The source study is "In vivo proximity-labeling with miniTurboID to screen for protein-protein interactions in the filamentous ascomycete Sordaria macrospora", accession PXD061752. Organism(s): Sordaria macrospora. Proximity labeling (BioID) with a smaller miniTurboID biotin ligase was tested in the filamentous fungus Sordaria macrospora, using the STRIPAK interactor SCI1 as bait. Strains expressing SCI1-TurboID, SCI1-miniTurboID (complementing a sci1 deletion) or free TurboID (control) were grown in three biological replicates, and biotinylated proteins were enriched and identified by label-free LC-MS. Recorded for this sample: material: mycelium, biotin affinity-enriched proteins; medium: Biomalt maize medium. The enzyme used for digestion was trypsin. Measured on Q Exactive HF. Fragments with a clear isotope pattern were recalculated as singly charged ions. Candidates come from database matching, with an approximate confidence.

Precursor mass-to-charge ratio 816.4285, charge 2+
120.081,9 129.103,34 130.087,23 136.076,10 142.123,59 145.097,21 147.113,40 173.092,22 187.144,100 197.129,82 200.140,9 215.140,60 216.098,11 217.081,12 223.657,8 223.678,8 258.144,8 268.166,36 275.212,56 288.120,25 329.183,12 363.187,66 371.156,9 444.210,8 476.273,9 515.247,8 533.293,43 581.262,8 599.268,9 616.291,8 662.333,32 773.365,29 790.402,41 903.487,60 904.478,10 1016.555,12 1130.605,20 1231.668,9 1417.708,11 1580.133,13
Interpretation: ITADTNLIQEGISEK
Estimated confidence: 0.99
PTMs: none
Theoretical neutral mass: 1630.8414 Da
Explained intensity: 80%
Backbone bonds with an ion: 11 of 14
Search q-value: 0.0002
Order not fixed by the main ion series: I1-T2, A3-D4, S13-E14
Fragment annotation:
147.113	y1
363.187	y3
476.273	y4
533.293	y5
662.333	y6
790.402	y7
903.487	y8
1016.555	y9
1130.605	y10
1231.668	y11
1417.708	y13
215.140	b2
616.291	b6
129.103	y1-18
130.087	y1-17
258.144	y2-18
773.365	y7-17
197.129	b2-18
268.166	b3-18
599.268	b6-17
187.144	a2
145.097	int(TA-28)
173.092	int(TA)
216.098	int(TN)
217.081	int(DT)
288.120	int(TAD)
329.183	int(TNL)
444.210	int(DTNL)